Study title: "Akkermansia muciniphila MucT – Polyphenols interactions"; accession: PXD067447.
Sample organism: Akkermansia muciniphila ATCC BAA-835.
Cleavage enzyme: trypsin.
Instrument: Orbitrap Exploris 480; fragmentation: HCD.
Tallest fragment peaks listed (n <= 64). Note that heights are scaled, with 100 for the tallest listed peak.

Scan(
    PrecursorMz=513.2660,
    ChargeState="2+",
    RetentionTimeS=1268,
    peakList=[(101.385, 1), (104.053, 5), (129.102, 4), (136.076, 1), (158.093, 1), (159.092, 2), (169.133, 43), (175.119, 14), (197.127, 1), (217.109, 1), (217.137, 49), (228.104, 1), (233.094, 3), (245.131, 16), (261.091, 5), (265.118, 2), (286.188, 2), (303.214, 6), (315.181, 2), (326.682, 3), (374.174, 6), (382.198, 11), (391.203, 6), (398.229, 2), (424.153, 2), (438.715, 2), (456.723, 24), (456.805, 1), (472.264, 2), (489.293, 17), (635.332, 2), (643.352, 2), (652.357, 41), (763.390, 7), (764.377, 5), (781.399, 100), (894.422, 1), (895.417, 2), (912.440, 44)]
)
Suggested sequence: LMEYWKR (prob. 0.99)
Mods: none | Chemical formula: C48H72N12O11S | Mass error: +1.0 ppm | Share of listed intensity explained: 86% | Bonds covered: 6 of 6 | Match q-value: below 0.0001 | Source protein: Peptidase M16 domain protein (Amuc_0576, B2UPD6) | Protein positions: 1129-1135 | Protein's organism: Akkermansia muciniphila | Measured neutral mass: 1024.517 Da
Peak assignments:
| m/z | ion |
|---|---|
| 175.119 | y1 |
| 303.214 | y2 |
| 489.293 | y3 |
| 652.357 | y4 |
| 326.682 | y4^2+ |
| 781.399 | y5 |
| 391.203 | y5^2+ |
| 912.440 | y6 |
| 456.723 | y6^2+ |
| 245.131 | b2 |
| 374.174 | b3 |
| 158.093 | y1-NH3 |
| 286.188 | y2-NH3 |
| 472.264 | y3-NH3 |
| 635.332 | y4-NH3 |
| 763.390 | y5-H2O |
| 764.377 | y5-NH3 |
| 382.198 | y5-H2O^2+ |
| 894.422 | y6-H2O |
| 895.417 | y6-NH3 |
| 217.137 | a2 |
| 233.094 | ME-CO internal |
| 261.091 | ME internal |
| 315.181 | WK internal |
| 424.153 | MEY internal |
| 104.053 | imm(M) |
| 136.076 | imm(Y) |
| 159.092 | imm(W) |